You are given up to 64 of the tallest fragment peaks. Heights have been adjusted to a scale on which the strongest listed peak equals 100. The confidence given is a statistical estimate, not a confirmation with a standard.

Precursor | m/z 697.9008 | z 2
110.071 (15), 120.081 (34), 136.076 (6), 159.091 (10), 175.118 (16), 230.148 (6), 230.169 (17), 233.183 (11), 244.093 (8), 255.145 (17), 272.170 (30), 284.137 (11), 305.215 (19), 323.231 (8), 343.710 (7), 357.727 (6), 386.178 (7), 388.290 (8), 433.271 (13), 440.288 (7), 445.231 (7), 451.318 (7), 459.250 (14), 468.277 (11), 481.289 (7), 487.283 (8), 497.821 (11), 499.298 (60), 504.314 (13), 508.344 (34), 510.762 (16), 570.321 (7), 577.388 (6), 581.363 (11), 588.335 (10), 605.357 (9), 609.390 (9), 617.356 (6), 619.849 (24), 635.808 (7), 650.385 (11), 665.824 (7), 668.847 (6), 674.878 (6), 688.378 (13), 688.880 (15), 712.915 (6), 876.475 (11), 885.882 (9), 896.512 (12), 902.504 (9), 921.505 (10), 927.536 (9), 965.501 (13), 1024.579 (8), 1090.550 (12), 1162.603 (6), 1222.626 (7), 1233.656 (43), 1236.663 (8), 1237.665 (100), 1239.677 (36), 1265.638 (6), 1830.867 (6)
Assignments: 136.076 [Imm-Y] | 175.118 [y(1)] | 255.145 [y(2)-NH3] | 272.170 [y(2)] | 305.215 [whole tag] | 440.288 [a(1)] | 468.277 [b(1)] | 481.289 [y(4)-H2O] | 499.298 [y(4)] | 581.363 [b(2)] | 650.385 [b(3)-H2O] | 896.512 [b(5)] | 927.536 [y(8)] | 1024.579 [b(6)]
Likeliest peptide: (tmtpro)-YISIDQVPR
Confidence: 0.99
PTMs: a TMTpro tag on the N-terminus; Chemical formula: C57[13C]7H104N14[15N]2O18; Monoisotopic mass: 1393.7890 Da; Mass error: -1.4 ppm; Protein: Secernin-1 (SCRN1, Q12765); Location: 56-64; Neutral mass: 1393.787 Da; Peptide ends: one end was not made by the enzyme; Residues the ladder does not order: S3-D5

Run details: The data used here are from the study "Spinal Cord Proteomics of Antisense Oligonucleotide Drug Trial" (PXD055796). Species sampled: Homo sapiens. The sample: run type: fraction series; material: spinal cord tissue; extract: high-pH reversed-phase peptide fraction; fraction: 87. Enzyme: trypsin. Measured on Orbitrap Astral (HCD).